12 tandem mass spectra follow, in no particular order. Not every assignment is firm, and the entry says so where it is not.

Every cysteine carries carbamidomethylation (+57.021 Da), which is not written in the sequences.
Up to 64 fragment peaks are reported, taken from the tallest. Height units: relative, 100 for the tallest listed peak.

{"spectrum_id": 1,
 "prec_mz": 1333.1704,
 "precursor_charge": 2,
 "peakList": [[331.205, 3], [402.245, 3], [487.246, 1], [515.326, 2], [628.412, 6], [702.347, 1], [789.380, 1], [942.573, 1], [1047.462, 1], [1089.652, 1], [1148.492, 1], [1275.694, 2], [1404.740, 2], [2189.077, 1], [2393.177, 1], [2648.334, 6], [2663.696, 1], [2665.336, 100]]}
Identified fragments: 331.205 -> y_3+; 402.245 -> y_4+; 487.246 -> b_5+; 515.326 -> y_5+; 628.412 -> y_6+; 702.347 -> b_7+; 789.380 -> b_8+; 942.573 -> y_9+; 1047.462 -> b_10+; 1089.652 -> y_10+; 1148.492 -> b_11+; 1275.694 -> y_12+; 1404.740 -> y_13+; 2665.336 -> p+
Leading candidate: VTAQSTNSEETIEGEFNTVLLAVGR, probability 99%
Protein match: Thioredoxin reductase 1, cytoplasmic (Txnrd1, Q9JMH6)
Residues the ladder does not order: V1-S5, T6-N7, G14-E15, N17-V19, V23-R25

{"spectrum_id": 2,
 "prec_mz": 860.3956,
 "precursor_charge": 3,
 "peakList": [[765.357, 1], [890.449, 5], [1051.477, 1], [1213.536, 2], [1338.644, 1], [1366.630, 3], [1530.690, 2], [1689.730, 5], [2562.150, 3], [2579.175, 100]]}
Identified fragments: 765.357 -> b_11++; 890.449 -> y_8+; 1213.536 -> y_10+; 1338.644 -> a_10+; 1366.630 -> b_10+; 1689.730 -> b_12+; 2579.175 -> p+
Leading candidate: NPLRYYYVCHYCPVGNYQGR, probability 60%

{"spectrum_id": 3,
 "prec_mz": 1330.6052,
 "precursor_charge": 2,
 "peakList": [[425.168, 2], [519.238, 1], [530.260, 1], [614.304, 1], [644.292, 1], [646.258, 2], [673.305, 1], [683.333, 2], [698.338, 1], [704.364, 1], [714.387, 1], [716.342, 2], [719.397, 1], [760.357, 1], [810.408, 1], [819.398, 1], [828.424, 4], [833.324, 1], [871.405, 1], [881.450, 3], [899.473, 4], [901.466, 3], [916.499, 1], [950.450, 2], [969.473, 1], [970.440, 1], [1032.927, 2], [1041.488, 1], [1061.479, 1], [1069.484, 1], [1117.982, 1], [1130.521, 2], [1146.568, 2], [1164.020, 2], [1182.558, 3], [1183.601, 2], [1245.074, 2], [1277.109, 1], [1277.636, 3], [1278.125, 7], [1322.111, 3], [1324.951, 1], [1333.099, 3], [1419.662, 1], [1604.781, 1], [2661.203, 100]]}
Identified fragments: 614.304 -> b_5+; 810.408 -> b_7-H2O+; 819.398 -> y_7+; 828.424 -> b_7+; 881.450 -> b_8-H2O+; 899.473 -> b_8+; 1041.488 -> b_9-H2O+; 1322.111 -> p-NH3++
Leading candidate: IGEWQTLACPPEALDCPACCLAK, probability 60%

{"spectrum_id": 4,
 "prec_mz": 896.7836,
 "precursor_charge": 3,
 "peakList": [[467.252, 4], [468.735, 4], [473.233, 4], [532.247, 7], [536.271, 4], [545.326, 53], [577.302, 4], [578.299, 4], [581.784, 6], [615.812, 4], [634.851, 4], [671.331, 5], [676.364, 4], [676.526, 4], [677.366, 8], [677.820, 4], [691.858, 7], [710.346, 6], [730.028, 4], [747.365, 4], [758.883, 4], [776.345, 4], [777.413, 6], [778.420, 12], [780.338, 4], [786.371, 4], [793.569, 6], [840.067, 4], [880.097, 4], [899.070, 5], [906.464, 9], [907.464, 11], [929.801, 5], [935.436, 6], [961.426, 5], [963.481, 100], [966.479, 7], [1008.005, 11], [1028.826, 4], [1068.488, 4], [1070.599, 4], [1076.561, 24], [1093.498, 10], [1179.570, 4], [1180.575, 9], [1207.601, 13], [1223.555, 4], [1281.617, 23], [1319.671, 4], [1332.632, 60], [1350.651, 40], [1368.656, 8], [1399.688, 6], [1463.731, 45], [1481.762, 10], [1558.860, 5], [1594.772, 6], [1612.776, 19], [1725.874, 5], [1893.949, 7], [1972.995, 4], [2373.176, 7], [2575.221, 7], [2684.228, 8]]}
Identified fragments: 473.233 -> y_9-H2O++; 532.247 -> b_10-H2O++; 545.326 -> y_5+; 581.784 -> b_11-H2O++; 676.364 -> y_6+; 777.413 -> y_7+; 906.464 -> y_8+; 963.481 -> y_9+; 1076.561 -> y_10+; 1180.575 -> b_11+; 1207.601 -> y_11+; 1281.617 -> b_12+; 1350.651 -> b_13-H2O+; 1368.656 -> b_13+; 1463.731 -> b_14-H2O+; 1481.762 -> b_14+; 1594.772 -> b_15-H2O+; 1612.776 -> b_15+; 1725.874 -> b_16+; 2373.176 -> y_22-NH3+
Leading candidate: GLQVVEHACSVTSLMLGETMPSITK, probability 90%
Protein match: Methylmalonate-semialdehyde/malonate-semialdehyde dehydrogenase [acylating], mitochondrial (Aldh6a1, Q9EQ20)
Residues the ladder does not order: G1-V11, P21-K25

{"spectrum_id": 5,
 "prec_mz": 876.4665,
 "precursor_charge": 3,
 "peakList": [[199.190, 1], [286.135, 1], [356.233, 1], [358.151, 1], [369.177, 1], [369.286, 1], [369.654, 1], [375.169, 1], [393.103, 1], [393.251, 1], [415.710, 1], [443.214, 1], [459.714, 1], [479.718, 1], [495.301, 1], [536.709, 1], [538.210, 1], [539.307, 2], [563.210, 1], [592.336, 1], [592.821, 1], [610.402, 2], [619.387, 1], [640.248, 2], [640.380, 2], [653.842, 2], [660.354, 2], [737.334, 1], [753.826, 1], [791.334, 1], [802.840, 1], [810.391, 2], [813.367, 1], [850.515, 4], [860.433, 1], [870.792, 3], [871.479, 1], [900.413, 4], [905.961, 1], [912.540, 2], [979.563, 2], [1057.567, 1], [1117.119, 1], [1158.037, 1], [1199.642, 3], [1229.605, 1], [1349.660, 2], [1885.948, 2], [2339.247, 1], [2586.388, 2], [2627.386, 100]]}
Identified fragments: 415.710 -> y_7++; 539.307 -> y_5-NH3+; 592.336 -> b_11++; 813.367 -> y_7-NH3+; 870.792 -> p-NH3+++; 900.413 -> y_8-NH3+; 905.961 -> y_17-H2O++; 912.540 -> b_8+; 1885.948 -> y_18+; 2627.386 -> p+
Leading candidate: MREVLLGIVGDLTIAESNCPRGAR, probability 60%

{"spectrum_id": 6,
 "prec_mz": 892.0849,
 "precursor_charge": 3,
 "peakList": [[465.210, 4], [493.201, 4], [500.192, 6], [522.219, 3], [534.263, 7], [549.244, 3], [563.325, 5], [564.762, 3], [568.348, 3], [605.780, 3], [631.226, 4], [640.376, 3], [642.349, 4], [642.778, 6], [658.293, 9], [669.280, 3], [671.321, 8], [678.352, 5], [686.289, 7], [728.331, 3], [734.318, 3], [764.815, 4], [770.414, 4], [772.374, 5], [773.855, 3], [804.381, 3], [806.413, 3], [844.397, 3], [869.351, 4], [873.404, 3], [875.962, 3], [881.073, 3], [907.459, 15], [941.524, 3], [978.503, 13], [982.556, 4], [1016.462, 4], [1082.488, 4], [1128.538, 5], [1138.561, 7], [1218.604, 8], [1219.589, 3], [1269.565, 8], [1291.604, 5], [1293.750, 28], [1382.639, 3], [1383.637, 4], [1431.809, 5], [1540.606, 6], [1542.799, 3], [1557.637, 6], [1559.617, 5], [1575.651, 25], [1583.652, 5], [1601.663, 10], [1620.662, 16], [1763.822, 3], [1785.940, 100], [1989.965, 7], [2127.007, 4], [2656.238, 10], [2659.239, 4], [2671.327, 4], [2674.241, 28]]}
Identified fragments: 534.263 -> y_6+; 658.293 -> a_7+; 671.321 -> y_7+; 686.289 -> b_7+; 772.374 -> y_8+; 773.855 -> b_14++; 1128.538 -> y_11+; 1291.604 -> y_12+; 1383.637 -> b_13+; 2674.241 -> p+
Leading candidate: GSGSPYHPVCELVYLENTHSSAGGR, probability 90%
Protein match: L-threonine aldolase (Tha1, Q6XPS7)
Residues the ladder does not order: G1-H7, P8-V13, L15-N17, S20-R25

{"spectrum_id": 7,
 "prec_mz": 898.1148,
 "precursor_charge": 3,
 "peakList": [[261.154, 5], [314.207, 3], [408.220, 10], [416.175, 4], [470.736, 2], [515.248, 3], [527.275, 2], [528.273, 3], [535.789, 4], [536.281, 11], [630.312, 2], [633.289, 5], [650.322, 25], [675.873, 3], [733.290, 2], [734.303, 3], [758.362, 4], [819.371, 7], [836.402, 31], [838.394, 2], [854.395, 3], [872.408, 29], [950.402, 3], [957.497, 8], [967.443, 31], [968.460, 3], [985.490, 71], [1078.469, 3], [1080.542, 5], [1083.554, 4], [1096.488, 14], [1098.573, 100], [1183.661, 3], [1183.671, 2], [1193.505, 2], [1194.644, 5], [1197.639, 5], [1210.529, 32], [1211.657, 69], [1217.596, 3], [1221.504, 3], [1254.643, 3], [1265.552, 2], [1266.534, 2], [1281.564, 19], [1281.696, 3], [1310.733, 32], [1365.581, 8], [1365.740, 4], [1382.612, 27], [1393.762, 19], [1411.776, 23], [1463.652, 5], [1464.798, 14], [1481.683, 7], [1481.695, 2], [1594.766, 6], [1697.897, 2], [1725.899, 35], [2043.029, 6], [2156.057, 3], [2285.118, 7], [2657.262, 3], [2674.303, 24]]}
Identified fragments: 261.154 -> y_2+; 314.207 -> int(IVT); 408.220 -> y_3+; 416.175 -> int(TANE); 528.273 -> b_4+; 536.281 -> y_4+; 650.322 -> y_5+; 758.362 -> b_6+; 819.371 -> y_6-NH3+; 836.402 -> y_6+; 854.395 -> b_7-H2O+; 872.408 -> b_7+; 957.497 -> a_8+; 967.443 -> y_7+; 968.460 -> b_8-NH3+; 985.490 -> b_8+; 1078.469 -> y_8-H2O+; 1096.488 -> y_8+; 1098.573 -> b_9+; 1183.661 -> a_10+; 1193.505 -> y_9-NH3+; 1194.644 -> b_10-NH3+; 1210.529 -> y_9+; 1211.657 -> b_10+; 1281.564 -> y_10+; 1310.733 -> b_11+; 1365.581 -> y_11-NH3+; 1382.612 -> y_11+; 1393.762 -> b_12-H2O+; 1411.776 -> b_12+; 1464.798 -> b_13-H2O+; 1481.683 -> y_12+; 1594.766 -> y_13+; 1697.897 -> a_15+; 1725.899 -> b_15+; 2043.029 -> b_17+; 2285.118 -> b_19+
Leading candidate: LREETENLLIVTANEMWNQFNK, probability 99%
Protein match: Tektin-3 (Tekt3, Q6X6Z7)
Residues the ladder does not order: L1-E4, T5-E6, N21-K22

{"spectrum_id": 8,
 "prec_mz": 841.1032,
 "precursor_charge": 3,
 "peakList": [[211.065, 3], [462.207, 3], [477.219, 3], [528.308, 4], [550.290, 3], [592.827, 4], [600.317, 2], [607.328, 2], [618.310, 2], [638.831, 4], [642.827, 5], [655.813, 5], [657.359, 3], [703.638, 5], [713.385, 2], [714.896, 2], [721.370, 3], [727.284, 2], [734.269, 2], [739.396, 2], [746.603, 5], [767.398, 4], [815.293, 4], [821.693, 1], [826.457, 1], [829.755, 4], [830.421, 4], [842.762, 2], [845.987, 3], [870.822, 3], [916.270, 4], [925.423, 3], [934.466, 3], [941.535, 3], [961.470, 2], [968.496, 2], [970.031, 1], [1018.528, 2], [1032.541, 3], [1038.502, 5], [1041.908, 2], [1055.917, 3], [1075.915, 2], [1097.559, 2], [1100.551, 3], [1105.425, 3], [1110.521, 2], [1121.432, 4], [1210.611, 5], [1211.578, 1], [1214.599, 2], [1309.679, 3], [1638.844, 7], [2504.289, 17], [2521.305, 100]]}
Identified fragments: 550.290 -> b_9++; 713.385 -> b_12++; 767.398 -> y_13-NH3++; 934.466 -> b_16-NH3++; 968.496 -> y_8+; 1018.528 -> y_17++; 1097.559 -> b_19-H2O++; 1210.611 -> y_10+; 1309.679 -> y_11+; 2521.305 -> p+
Leading candidate: KELDDKLEQLVNQTDDLLTYK, probability 90%
Protein match: Tektin-1 (Tekt1, Q9DAJ2)
Residues the ladder does not order: K1-D4, D5-Q9, T14-K21

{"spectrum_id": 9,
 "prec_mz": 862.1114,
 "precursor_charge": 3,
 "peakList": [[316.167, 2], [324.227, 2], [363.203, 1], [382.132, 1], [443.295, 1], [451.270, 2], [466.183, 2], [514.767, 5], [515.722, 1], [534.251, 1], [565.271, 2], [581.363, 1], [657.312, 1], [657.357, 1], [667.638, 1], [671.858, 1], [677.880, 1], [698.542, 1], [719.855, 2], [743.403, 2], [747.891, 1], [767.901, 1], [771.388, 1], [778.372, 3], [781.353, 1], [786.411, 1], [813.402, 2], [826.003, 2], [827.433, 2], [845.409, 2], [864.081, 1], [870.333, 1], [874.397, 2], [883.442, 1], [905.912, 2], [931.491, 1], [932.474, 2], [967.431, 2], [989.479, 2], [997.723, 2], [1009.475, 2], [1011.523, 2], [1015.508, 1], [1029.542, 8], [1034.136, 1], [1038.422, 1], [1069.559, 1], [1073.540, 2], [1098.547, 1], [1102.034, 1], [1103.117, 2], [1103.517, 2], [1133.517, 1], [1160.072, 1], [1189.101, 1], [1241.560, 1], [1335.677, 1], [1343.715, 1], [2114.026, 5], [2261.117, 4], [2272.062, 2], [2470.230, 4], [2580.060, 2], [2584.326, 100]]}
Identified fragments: 324.227 -> b_3+; 514.767 -> y_10++; 671.858 -> y_13++; 827.433 -> b_15++; 883.442 -> b_8-NH3+; 931.491 -> y_9+; 1011.523 -> y_10-NH3+; 1015.508 -> b_9+; 2114.026 -> y_20+; 2261.117 -> y_21+; 2584.326 -> p+
Leading candidate: IPLFNTDVDNLEGKPPPVFASEGK, probability 90%
Protein match: Pseudouridylate synthase 7 homolog (Pus7, Q91VU7)
Residues the ladder does not order: I1-L3, N5-D9, N10-L11, E12-K14, P16-K24

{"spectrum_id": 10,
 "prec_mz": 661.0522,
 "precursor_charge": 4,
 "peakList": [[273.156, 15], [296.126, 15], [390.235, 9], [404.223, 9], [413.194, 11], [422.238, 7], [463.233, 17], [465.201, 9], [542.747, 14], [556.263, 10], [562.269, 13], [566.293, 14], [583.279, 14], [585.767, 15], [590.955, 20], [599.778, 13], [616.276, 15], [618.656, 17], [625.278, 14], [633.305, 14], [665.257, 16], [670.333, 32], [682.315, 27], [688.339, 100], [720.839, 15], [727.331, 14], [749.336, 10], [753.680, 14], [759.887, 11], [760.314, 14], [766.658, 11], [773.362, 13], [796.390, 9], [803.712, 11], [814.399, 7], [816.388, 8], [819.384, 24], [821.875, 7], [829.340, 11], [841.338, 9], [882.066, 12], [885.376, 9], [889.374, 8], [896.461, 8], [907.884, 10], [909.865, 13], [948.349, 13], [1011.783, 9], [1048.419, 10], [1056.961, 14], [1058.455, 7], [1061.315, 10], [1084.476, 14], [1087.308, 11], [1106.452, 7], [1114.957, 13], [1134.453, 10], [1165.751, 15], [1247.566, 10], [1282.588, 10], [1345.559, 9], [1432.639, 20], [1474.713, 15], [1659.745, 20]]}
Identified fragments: 542.747 -> b_10++; 670.333 -> y_6-H2O+; 688.339 -> y_6+; 773.362 -> b_14++; 819.384 -> y_7+; 821.875 -> b_15-NH3++; 885.376 -> y_15-H2O++; 1056.961 -> y_18++; 1084.476 -> b_10+; 1247.566 -> b_11+; 1659.745 -> b_15+
Leading candidate: LSVQTHSTDDYINANYMPGYHSK, probability 90%
Protein match: Receptor-type tyrosine-protein phosphatase eta (Ptprj, Q64455)
Residues the ladder does not order: L1-T5, H6-D10, I12-A14, P18-K23

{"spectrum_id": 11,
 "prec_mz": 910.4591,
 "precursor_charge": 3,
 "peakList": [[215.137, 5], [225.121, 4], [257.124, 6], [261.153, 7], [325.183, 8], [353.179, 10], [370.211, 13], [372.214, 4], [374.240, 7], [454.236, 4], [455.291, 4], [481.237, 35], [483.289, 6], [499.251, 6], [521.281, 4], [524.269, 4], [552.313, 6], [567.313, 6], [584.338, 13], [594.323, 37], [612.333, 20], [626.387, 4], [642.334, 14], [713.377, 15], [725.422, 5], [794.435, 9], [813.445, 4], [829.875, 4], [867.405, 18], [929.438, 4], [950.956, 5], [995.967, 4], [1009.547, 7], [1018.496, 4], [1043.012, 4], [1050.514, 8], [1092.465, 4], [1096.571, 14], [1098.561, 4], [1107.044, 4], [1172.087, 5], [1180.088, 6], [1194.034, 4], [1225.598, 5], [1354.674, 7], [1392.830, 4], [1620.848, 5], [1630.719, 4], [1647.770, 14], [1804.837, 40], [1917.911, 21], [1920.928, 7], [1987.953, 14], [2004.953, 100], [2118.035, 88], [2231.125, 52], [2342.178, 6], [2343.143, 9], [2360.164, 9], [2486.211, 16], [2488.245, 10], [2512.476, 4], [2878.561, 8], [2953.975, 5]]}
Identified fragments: 215.137 -> a_2+; 225.121 -> b_2-H2O+; 257.124 -> int(GAQ); 261.153 -> y_2+; 353.179 -> b_4-H2O+; 370.211 -> int(LGAQ); 374.240 -> y_3+; 481.237 -> b_5-H2O+; 499.251 -> b_5+; 584.338 -> a_6+; 594.323 -> b_6-H2O+; 612.333 -> b_6+; 642.334 -> y_5+; 713.377 -> y_6+; 725.422 -> b_7+; 794.435 -> b_8-H2O+; 867.405 -> y_14++; 950.956 -> b_17-NH3++; 1050.514 -> y_18-H2O++; 1096.571 -> y_9+; 1107.044 -> y_19-H2O++; 1180.088 -> y_20++; 1225.598 -> y_10+; 1354.674 -> y_11+; 1804.837 -> y_15+; 1917.911 -> b_17+; 1987.953 -> y_17-NH3+; 2004.953 -> y_17+; 2118.035 -> y_18+; 2231.125 -> y_19+; 2342.178 -> y_20-NH3+
Leading candidate: ELGAQLLSLASYEEEHFVAHMLNK, probability 99%
Protein match: C-type mannose receptor 2 (Mrc2, Q64449)
Residues the ladder does not order: E1-A4, S8-L9, S11-E13, H16-F17, H20-M21, N23-K24

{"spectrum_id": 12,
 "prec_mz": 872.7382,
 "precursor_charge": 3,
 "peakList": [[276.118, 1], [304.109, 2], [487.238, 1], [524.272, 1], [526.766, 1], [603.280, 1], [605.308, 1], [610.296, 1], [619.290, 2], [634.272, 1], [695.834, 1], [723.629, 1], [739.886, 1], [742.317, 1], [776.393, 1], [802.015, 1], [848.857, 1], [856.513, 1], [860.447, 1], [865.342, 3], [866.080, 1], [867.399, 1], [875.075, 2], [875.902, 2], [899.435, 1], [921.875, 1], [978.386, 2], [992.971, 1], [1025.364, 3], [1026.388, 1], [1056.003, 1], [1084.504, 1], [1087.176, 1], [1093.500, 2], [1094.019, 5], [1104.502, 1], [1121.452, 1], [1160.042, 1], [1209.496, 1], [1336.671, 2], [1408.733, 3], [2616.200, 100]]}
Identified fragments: 276.118 -> a_3+; 304.109 -> b_3+; 610.296 -> b_12-H2O++; 619.290 -> b_12++; 634.272 -> y_5+; 695.834 -> b_14-NH3++; 739.886 -> b_15++; 865.342 -> y_7+; 1025.364 -> y_8+; 1084.504 -> y_20-NH3++; 1121.452 -> y_9-NH3+; 1209.496 -> y_10+; 1336.671 -> b_13+
Leading candidate: SESKPICAIGHGVAALCCATNEDR, probability 90%
Protein match: Glutamine amidotransferase-like class 1 domain-containing protein 1 (Gatd1, Q8BFQ8)
Residues the ladder does not order: S1-S3, K4-G12, C18-A19, T20-R24

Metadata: Sample: Mus musculus. Protease: trypsin. Acquisition was done on timsTOF Pro. Fragments with a clear isotope pattern were recalculated as singly charged ions.